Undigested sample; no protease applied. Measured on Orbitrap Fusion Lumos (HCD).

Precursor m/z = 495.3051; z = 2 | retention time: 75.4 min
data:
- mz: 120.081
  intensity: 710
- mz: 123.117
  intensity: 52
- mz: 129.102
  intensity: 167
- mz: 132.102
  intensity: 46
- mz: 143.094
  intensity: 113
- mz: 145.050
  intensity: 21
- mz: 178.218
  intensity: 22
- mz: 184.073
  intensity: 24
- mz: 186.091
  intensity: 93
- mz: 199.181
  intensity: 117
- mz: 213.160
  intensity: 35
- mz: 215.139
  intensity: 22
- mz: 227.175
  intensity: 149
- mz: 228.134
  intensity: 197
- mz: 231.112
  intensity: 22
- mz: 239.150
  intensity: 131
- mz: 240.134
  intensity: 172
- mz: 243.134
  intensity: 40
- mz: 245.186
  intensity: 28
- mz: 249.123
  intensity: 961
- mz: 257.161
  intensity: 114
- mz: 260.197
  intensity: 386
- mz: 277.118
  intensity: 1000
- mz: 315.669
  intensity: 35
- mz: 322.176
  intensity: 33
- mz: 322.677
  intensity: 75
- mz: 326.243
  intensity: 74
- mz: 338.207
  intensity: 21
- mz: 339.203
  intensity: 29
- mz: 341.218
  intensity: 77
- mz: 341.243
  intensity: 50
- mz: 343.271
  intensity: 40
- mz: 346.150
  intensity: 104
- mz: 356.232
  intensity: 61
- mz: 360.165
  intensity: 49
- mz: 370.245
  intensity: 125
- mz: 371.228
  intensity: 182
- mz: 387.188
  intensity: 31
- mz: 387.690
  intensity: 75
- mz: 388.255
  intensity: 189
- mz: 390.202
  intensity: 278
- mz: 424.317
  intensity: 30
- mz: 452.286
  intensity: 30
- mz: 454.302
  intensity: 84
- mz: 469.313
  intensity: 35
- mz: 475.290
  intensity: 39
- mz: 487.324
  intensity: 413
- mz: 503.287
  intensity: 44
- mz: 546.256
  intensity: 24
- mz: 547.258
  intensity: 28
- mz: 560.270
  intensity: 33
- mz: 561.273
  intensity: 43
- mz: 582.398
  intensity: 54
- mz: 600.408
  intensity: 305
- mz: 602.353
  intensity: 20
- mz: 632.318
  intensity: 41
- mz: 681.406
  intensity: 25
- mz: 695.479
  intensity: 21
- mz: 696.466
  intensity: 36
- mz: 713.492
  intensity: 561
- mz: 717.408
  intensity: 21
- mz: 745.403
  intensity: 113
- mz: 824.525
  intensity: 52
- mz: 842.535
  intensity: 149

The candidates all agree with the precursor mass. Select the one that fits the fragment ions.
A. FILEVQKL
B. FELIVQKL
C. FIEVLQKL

Pick B, FELIVQKL. Counting the matched b and y ions gives 7 for A, 11 for B and 7 for C.

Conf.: 0.99
Explained peaks: [(277.118, "b2"), (249.123, "a2"), (120.081, "Imm-F"), (713.492, "y6"), (487.324, "y4"), (260.197, "y2"), (600.408, "y5"), (390.202, "b3"), (228.134, "int VQ"), (388.255, "y3"), (371.228, "y3-NH3"), (227.175, "int LI"), (842.535, "y7"), (370.245, "y3-H2O"), (199.181, "int LI-CO"), (257.161, "int QK"), (454.302, "int LIVQ"), (341.218, "int IVQ"), (326.243, "int LIV"), (356.232, "int VQK"), (824.525, "y7-H2O"), (132.102, "y1"), (503.287, "b4"), (243.134, "int EL"), (475.290, "a4"), (696.466, "y6-NH3"), (213.160, "int IV"), (469.313, "y4-H2O"), (215.139, "int EL-CO"), (602.353, "b5")]